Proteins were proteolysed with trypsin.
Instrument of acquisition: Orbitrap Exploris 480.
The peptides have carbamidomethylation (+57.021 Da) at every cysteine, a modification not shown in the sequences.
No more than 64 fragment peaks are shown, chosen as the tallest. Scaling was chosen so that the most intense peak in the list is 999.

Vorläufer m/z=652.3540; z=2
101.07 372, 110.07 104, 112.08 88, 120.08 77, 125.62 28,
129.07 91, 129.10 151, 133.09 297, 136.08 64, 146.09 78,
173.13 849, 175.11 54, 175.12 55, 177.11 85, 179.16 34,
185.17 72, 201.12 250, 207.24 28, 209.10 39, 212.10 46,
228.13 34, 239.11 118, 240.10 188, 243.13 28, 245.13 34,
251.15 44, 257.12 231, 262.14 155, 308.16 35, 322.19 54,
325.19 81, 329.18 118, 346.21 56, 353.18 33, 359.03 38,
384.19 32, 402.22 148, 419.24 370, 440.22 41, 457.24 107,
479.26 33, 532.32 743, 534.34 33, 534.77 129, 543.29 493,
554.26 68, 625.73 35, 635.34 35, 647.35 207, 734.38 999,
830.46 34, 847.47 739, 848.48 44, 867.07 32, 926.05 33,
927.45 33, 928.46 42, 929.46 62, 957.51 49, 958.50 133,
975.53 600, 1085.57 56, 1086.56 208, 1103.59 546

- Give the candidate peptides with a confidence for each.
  {"TVQQISDLPFR": "99%"}

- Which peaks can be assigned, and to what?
  175.12 = y1+, 322.19 = y2+, 419.24 = y3+, 532.32 = y4+, 647.35 = y5+, 734.38 = y6+, 847.47 = y7+, 975.53 = y8+, 1103.59 = y9+, 201.12 = b2+, 329.18 = b3+, 457.24 = b4+, 402.22 = y3-NH3+, 957.51 = y8-H2O+, 958.50 = y8-NH3+, 479.26 = y8-H2O++, 1085.57 = y9-H2O+, 1086.56 = y9-NH3+, 543.29 = y9-H2O++, 440.22 = b4-NH3+, 173.13 = a2+, 228.13 = internal VQ, 245.13 = internal PF, 257.12 = internal QQ, 101.07 = imm Q, 120.08 = imm F